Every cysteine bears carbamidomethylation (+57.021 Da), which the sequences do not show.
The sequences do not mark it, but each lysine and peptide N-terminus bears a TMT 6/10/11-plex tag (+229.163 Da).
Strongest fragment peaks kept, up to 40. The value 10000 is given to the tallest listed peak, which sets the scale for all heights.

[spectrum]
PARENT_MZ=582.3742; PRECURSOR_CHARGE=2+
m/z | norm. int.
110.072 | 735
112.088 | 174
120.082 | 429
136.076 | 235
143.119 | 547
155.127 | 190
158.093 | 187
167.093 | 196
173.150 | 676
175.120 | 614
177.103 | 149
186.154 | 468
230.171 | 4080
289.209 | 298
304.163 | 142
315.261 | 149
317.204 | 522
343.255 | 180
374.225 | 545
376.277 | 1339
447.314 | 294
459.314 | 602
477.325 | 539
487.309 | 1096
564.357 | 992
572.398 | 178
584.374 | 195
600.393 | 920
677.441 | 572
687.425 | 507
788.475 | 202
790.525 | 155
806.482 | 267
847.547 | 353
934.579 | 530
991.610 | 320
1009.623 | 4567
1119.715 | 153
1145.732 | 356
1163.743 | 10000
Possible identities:
- SGLLSTK (firm)
Matched intensity: 66%
Bonds covered: 6 of 6
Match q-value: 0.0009
Protein's organism: Cupriavidus necator
Neutral mass: 1162.734 Da
Residues the ladder does not order: none
Fragment matches:
y1 376.277
y2 477.325
y3 564.357
y4 677.441
y5 790.525
y6 847.547
b1 317.204
b2 374.225
b3 487.309
b4 600.393
b5 687.425
b6 788.475
a1 289.209
a3 459.314
a4 572.398
precursor 1163.743
cleaved tag 230.171

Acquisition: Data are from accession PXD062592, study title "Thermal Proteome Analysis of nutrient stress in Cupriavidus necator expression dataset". Origin (species): Cupriavidus necator H16. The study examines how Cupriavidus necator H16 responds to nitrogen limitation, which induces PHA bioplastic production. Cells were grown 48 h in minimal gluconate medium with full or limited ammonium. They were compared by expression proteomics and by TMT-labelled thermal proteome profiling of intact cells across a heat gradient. Experimental condition: strain: H16; material: cells. Digestion enzyme: trypsin. The spectra were recorded on Q Exactive. Charge deconvolution was applied to those fragments whose charge was readable.